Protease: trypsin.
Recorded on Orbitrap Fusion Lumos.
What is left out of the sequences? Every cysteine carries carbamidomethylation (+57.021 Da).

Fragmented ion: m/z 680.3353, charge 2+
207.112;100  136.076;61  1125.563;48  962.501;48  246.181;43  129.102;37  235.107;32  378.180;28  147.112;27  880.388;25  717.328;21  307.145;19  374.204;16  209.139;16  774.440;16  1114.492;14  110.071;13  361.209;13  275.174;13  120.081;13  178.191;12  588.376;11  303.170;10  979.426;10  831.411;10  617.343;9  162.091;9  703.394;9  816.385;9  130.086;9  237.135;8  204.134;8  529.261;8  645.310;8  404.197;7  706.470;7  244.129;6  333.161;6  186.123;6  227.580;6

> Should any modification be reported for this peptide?
No reportable modification.

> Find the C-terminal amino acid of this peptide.
Residue: lysine (K).

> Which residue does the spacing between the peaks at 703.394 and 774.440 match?
Here the gap is 71.046, a match for alanine (A) with its residue mass of 71.037.

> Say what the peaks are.
y1 +K (147.112), y2 +V (246.181), y3 +D (361.209), y5 +KV (588.376), y6 +D (703.394), y7 +A (774.440), y9 +GM (962.501), y10 +Y (1125.563), b2 +SF (235.107), b10 (1114.492), y1-H2O (129.102), y1-NH3 (130.086), a2 (207.112), int DK (244.129), imm(F) (120.081), imm(Y) (136.076)

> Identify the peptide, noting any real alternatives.
SFYGMADKVDVK
Match confidence: 99%
Runners-up: n/a

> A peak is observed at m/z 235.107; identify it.
The annotation at m/z 235.107 is b2, which stands for the first 2 residues (SF), charge 1+.